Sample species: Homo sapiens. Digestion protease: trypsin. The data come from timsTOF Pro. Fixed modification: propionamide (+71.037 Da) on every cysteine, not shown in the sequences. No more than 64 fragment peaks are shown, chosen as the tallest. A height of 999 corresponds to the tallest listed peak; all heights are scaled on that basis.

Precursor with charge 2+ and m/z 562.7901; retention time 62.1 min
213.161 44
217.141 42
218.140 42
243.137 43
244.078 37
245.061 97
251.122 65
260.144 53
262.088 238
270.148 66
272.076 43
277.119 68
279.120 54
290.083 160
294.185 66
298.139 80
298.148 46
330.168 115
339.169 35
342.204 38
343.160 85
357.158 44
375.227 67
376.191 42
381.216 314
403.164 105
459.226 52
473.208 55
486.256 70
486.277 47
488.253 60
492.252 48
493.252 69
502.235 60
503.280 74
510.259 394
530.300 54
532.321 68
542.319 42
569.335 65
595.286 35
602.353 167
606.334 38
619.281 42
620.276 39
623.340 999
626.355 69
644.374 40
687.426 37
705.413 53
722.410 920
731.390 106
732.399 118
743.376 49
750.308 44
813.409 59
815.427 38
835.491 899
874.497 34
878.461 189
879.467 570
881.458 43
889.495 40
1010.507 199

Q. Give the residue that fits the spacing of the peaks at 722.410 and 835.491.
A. Gap of 113.081 observed, consistent with residue mass 113.084 for leucine or isoleucine (L/I).

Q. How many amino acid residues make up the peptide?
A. Number of residues: 9.

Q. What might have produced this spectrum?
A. DCLVLESFK
P(correct): 0.99

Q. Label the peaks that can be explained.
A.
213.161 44 internal LV
217.141 42 ?
218.140 42 ?
243.137 43 internal LE
244.078 37 ?
245.061 97 ?
251.122 65 ?
260.144 53 ?
262.088 238 a2
270.148 66 ?
272.076 43 ?
277.119 68 ?
279.120 54 ?
290.083 160 b2
294.185 66 y2
298.139 80 ?
298.148 46 ?
330.168 115 internal LES
339.169 35 ?
342.204 38 internal VLE
343.160 85 ?
357.158 44 ?
375.227 67 ?
376.191 42 ?
381.216 314 y3
403.164 105 b3
459.226 52 ?
473.208 55 ?
486.256 70 ?
486.277 47 ?
488.253 60 ?
492.252 48 y4-H2O
493.252 69 ?
502.235 60 b4
503.280 74 ?
510.259 394 y4
530.300 54 ?
532.321 68 ?
542.319 42 ?
569.335 65 ?
595.286 35 ?
602.353 167 ?
606.334 38 ?
619.281 42 ?
620.276 39 ?
623.340 999 y5
626.355 69 ?
644.374 40 ?
687.426 37 ?
705.413 53 ?
722.410 920 y6
731.390 106 ?
732.399 118 ?
743.376 49 ?
750.308 44 ?
813.409 59 ?
815.427 38 ?
835.491 899 y7
874.497 34 ?
878.461 189 ?
879.467 570 ?
881.458 43 ?
889.495 40 ?
1010.507 199 ?

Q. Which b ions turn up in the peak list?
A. b2, b3 and b4.